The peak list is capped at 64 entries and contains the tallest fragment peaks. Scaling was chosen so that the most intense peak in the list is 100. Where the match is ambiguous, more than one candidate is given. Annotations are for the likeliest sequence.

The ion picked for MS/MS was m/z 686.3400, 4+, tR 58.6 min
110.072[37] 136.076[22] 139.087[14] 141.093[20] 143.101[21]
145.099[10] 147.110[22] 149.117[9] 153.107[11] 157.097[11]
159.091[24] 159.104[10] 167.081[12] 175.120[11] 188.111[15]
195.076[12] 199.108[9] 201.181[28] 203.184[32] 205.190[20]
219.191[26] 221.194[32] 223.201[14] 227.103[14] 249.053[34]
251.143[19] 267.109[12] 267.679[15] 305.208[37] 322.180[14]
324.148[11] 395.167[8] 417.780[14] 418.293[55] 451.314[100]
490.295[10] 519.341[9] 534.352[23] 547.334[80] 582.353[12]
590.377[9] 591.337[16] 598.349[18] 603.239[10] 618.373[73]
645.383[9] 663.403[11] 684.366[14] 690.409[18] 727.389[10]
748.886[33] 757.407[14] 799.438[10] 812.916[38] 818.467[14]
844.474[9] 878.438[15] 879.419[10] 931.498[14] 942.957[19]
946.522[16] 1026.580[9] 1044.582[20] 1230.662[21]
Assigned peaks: 110.072 -> imm(H) | 159.091 -> imm(W) | 199.108 -> internal PE-CO | 227.103 -> internal PE | 267.109 -> internal HE | 395.167 -> internal HEQ | 418.293 -> b1 | 451.314 -> y1 | 519.341 -> a2 | 534.352 -> y2-CH4SO | 547.334 -> b2 | 590.377 -> a3 | 598.349 -> y2 | 618.373 -> b3 | 684.366 -> b9++ | 727.389 -> y3 | 748.886 -> b10++ | 812.916 -> b11++ | 844.474 -> b5 | 878.438 -> b12++ | 931.498 -> b6 | 942.957 -> b13++ | 1026.580 -> b7-H2O | 1044.582 -> b7 | 1230.662 -> b8
Rank 1: [+304.2054]-LEAPESIWHEQMEMEM[+15.9949]K[+304.2054], probability 95%; alternatively [+304.2054]-LEAPESIWHEQMEM[+15.9949]EMK[+304.2054], probability 5%
Molecular formula: C105[13C]14H188N28[15N]2O37S3
Theoretical neutral mass: 2741.3324 Da
Mass error: -0.6 ppm
Share of listed intensity explained: 51%
Backbone bonds with an ion: 15 of 16
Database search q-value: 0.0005
Order not fixed by the main ion series: P4-E5

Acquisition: In terms of species, the sample is from Sus scrofa domesticus. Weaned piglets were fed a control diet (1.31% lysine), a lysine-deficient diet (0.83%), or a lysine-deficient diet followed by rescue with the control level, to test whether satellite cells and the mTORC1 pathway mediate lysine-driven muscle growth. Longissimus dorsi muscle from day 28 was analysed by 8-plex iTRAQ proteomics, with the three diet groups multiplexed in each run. Experimental condition: run type: fraction series; strain: Duroc x Landrace x Large White crossbred; material: longissimus dorsi skeletal muscle; multiplexed diets: control (1.31% lysine), lysine deficiency (0.83% lysine), lysine rescue, pooled reference; fraction: 10. Digestion of the proteins employed trypsin. Mass spectrometer: Orbitrap Fusion. Fragmentation method: HCD.